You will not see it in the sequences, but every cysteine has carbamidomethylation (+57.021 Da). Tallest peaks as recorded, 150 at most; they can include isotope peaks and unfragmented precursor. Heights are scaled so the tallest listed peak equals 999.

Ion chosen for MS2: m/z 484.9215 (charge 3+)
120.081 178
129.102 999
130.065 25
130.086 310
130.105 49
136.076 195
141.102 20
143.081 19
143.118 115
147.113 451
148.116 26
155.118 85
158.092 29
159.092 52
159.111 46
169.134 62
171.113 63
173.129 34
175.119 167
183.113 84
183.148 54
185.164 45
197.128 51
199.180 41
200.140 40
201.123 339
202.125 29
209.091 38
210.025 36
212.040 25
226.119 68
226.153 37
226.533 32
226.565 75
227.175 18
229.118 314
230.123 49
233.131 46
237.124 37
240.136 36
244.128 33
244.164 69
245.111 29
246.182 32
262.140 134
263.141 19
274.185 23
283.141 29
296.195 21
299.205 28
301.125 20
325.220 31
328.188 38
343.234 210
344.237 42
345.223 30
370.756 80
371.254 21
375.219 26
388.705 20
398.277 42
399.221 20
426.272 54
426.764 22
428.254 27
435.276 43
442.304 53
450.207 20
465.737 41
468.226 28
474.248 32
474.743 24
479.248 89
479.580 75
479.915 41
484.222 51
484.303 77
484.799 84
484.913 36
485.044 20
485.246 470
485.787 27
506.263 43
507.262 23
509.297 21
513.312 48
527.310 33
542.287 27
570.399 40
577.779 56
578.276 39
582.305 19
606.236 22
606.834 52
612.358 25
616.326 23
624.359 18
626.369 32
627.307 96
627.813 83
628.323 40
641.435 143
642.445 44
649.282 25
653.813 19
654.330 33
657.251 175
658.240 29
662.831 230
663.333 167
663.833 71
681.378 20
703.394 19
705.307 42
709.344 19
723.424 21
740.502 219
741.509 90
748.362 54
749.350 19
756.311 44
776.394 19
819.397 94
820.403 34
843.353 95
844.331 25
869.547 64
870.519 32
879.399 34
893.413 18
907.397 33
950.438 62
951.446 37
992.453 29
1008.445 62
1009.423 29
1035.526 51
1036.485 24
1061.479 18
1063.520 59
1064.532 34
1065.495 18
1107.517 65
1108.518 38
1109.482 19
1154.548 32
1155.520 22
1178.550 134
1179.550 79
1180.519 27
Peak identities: 120.081 imm. F, 129.102 y1-18, 130.086 y1-17, 130.105 y1-18 isotope, 141.102 b3-18^2, 147.113 y1, 148.116 y1 isotope, 183.113 b2-17, 200.140 b2, 244.128 y2-18, 245.111 y2-17, 262.140 y2, 263.141 y2 isotope, 299.205 b3, 375.219 y3, 465.737 b8-17^2, 474.248 b8^2, 479.248 parent-17^3, 479.580 parent-17^3 isotope, 479.915 parent-17^3 2nd isotope, 506.263 y4, 507.262 y4 isotope, 577.779 y9^2, 578.276 y9^2 isotope, 627.307 y10^2, 627.813 y10^2 isotope, 654.330 y11-17^2, 662.831 y11^2, 663.333 y11^2 isotope, 663.833 y11^2 2nd isotope, 1036.485 y8-17, 1154.548 y9
Matches:
- KAVTFREDMLDK | 99%
Precursor mass error: -1.1 ppm
Share of listed intensity explained: 35%
Bonds covered: 7 of 11
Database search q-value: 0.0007
Species: Fervidobacterium pennivorans
Observed mass: 1451.743 Da

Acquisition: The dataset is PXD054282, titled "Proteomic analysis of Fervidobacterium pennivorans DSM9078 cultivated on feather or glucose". The sample comes from Fervidobacterium pennivorans DSM 9078. Experimental condition: strain: DSM 9078; genome: CP003260. Digested with trypsin. Recorded on Orbitrap Exploris 480.